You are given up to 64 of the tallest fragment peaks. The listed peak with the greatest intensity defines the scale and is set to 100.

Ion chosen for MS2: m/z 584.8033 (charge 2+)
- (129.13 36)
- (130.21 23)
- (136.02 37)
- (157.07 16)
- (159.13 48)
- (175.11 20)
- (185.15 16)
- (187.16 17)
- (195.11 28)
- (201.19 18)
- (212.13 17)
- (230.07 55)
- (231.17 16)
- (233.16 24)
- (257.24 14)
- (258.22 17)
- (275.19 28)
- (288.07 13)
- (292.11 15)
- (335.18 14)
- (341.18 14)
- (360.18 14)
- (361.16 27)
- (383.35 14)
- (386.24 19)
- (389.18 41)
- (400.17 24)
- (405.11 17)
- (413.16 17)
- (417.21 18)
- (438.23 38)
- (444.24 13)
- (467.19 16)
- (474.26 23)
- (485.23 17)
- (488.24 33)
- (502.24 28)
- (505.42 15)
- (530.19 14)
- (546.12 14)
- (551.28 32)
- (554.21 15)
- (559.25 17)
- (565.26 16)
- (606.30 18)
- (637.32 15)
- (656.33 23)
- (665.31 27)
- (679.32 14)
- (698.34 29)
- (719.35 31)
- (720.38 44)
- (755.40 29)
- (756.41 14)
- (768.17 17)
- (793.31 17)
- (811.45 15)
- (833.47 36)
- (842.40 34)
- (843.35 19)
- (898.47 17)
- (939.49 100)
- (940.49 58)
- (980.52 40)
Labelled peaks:
ion	m/z
y2 +QK	275.19
y3 +Y	438.23
y4 +L	551.28
y5 +F	698.34
y6 +G	755.40
y7 +S	842.40
y8 +P	939.49
b2 +TQ	230.07
y1-H2O	129.13
y2-H2O	257.24
b2-H2O	212.13
a4	386.24
imm. Y	136.02
y6 13C	756.41
y7 13C	843.35
y8 13C	940.49
ID: TQPSGFLYQK
Est. probability: 99%
Molecular formula: C54H81N13O16; Theoretical neutral mass: 1167.5924 Da; Mass error: -0.3 ppm; Explained intensity: 36%; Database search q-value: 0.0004; Neutral mass: 1167.592 Da; Residues whose order the peaks leave open: T1-Q2, Q9-K10

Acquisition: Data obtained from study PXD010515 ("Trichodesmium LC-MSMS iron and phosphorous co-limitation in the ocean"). In terms of species, the sample is from Trichodesmium erythraeum IMS101. Sample conditions: strain: IMS101. Digestion was done with trypsin. Acquisition was done on Orbitrap Fusion. Fragment m/z values are accurate only to about 0.5.